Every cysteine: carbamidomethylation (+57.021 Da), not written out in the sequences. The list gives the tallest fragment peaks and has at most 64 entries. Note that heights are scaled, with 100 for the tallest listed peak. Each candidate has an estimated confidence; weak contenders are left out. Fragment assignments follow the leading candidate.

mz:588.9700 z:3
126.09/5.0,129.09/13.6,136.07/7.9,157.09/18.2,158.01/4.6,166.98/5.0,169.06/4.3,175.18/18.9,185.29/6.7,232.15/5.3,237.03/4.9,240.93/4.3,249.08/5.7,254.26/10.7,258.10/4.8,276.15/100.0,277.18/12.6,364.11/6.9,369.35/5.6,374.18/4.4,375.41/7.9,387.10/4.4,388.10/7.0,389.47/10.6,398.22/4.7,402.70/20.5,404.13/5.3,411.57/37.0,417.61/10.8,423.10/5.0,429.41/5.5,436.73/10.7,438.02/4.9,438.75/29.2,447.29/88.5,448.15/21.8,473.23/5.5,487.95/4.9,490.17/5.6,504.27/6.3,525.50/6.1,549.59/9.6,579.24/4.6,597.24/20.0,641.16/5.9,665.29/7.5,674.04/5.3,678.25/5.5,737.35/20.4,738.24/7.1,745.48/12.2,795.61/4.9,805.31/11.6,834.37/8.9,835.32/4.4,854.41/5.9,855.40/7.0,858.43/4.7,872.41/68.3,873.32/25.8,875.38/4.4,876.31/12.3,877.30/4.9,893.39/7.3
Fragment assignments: y1+ (175.18); y2+ (276.15); y4+ (504.27); y6+ (678.25); y8+ (872.41); y8++ (436.73); y15++ (805.31); b8+ (893.39); b8++ (447.29); b14++ (745.48); y1-H2O+ (157.09); a1+ (129.09); b2+ or b4++ (254.26); y8+ iso1 (873.32)
Shortlist:
#1 RPPRPSSDPPSSLDTR | near certain
PTMs: none
Calculated mass: 1763.8915 Da
Error: -1.9 ppm
Matched intensity: 48%
Backbone bonds with an ion: 6 of 15
Precursor neutral mass: 1763.888 Da
Order taken from the database: P2-D8, L13-D14

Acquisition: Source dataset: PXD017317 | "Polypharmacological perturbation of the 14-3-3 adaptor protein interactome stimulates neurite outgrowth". The analysed material came from Rattus norvegicus. Experimental condition: material: cortical neuron lysate; time: 7 days in vitro; extract: GST-14-3-3 epsilon pull-down. Protein cleavage by trypsin. Run on Orbitrap Fusion. Expect fragment mass errors of up to 0.5 m/z.